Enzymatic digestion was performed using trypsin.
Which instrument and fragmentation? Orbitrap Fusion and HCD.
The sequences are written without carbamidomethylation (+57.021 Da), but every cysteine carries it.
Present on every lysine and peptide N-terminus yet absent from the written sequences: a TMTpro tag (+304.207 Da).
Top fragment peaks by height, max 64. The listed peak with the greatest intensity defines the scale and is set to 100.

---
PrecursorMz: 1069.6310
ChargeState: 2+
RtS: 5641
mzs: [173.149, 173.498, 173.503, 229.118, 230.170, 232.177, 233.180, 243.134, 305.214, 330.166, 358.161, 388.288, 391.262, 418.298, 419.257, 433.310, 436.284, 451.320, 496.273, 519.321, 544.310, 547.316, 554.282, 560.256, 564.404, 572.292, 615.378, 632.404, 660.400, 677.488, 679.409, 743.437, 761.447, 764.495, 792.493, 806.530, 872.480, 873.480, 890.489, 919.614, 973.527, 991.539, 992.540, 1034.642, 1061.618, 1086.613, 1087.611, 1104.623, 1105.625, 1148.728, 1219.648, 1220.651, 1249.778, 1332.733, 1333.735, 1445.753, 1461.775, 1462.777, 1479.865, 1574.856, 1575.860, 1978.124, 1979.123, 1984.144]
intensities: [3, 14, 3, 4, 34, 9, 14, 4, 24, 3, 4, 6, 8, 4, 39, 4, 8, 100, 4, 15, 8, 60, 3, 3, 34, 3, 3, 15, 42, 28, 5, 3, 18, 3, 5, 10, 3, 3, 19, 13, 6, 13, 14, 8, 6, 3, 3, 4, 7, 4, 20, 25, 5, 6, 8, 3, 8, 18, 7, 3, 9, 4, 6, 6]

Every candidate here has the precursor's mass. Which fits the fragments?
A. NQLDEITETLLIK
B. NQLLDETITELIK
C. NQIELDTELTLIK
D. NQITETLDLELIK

Answer: D (NQITETLDLELIK).

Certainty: very strong, 99%
Ion assignments:
* 229.12 = int LD
* 243.13 = int LE
* 305.21 = whole tag
* 330.17 = int TLD
* 358.16 = int DLE
* 391.26 = a(1)
* 419.26 = b(1)
* 433.31 = y(1)-H2O
* 451.32 = y(1)
* 519.32 = a(2)
* 547.32 = b(2)
* 564.40 = y(2)
* 632.40 = a(3)
* 660.40 = b(3)
* 677.49 = y(3)
* 743.44 = b(4)-H2O
* 761.45 = b(4)
* 806.53 = y(4)
* 872.48 = b(5)-H2O
* 873.48 = b(5)-H2O isotope
* 890.49 = b(5)
* 919.61 = y(5)
* 973.53 = b(6)-H2O
* 991.54 = b(6)
* 992.54 = b(6) isotope
* 1034.64 = y(6)
* 1086.61 = b(7)-H2O
* 1087.61 = b(7)-H2O isotope
* 1104.62 = b(7)
* 1219.65 = b(8)
* 1220.65 = b(8) isotope
* 1332.73 = b(9)
* 1333.74 = b(9) isotope
* 1461.78 = b(10)
* 1574.86 = b(11)